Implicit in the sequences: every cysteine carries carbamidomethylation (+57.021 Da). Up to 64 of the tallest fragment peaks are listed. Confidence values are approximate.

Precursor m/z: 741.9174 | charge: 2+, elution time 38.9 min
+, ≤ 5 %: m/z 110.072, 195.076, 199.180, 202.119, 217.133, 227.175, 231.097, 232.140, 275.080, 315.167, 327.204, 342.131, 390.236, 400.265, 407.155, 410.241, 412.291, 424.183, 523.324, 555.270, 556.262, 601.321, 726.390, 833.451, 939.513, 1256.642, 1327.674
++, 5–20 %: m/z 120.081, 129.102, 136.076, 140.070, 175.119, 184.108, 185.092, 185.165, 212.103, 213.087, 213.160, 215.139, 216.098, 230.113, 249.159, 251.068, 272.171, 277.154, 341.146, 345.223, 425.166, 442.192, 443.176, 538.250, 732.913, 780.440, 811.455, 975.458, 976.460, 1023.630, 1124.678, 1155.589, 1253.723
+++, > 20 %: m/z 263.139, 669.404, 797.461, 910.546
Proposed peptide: no confident match
Precursor neutral mass: 1481.820 Da

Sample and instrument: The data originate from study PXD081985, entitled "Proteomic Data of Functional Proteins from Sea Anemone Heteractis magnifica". Proteins of the sea anemone Heteractis magnifica tentacle and column were profiled by integrating transcriptome and shotgun proteomics to catalogue venom and functional protein families. This deposit holds tissue proteome runs; the tissues were compared descriptively. Conditions of this sample: organism: Heteractis magnifica; material: tentacle tissue. The proteins were cleaved with trypsin. The mass spectrometer used was Q Exactive, with HCD as the fragmentation method.